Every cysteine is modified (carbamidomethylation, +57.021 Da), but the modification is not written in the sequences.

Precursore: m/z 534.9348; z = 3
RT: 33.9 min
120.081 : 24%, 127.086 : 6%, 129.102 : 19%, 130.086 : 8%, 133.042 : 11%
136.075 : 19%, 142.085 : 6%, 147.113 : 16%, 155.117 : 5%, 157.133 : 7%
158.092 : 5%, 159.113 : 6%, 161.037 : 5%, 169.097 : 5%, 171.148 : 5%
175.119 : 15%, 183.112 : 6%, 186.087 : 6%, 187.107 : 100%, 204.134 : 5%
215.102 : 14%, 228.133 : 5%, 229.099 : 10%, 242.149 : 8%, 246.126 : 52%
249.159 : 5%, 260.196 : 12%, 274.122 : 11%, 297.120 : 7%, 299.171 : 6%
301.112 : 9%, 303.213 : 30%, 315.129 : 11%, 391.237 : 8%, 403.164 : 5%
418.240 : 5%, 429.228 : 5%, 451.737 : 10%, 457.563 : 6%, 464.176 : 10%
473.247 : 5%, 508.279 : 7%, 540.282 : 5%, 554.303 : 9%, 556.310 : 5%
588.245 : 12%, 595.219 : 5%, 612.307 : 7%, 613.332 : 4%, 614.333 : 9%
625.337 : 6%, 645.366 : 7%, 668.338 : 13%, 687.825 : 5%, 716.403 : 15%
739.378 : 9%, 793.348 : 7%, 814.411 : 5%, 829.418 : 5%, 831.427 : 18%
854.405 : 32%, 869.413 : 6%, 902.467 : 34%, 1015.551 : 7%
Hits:
1. CLENAIADANIDKR | very strong, 99%
Formula: C65H111N21O24S; Calculated monoisotopic mass: 1601.7832 Da; Bonds covered: 10 of 13; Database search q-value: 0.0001; Precursor neutral mass: 1601.783 Da; Order taken from the database: C1-L2, N4-A5, N10-I11
Annotation: 133.042 is a1+; 158.092 is y1-NH3+; 175.119 is y1+; 246.126 is a2+; 274.122 is b2+; 297.120 is int. ENA-H2O; 299.171 is int. NAI; 301.112 is int. DAN; 303.213 is y2+; 315.129 is int. ENA; 403.164 is b3+; 418.240 is y3+; 451.737 is y8++; 508.279 is y9++; 588.245 is b5+; 645.366 is y5+; 716.403 is y6+; 814.411 is y7-NH3+; 831.427 is y7+; 902.467 is y8+; 1015.551 is y9+

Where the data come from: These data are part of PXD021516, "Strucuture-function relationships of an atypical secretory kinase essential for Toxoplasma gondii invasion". Organism: Toxoplasma gondii GT1. Digestion protease: trypsin. Acquired on Q Exactive Plus.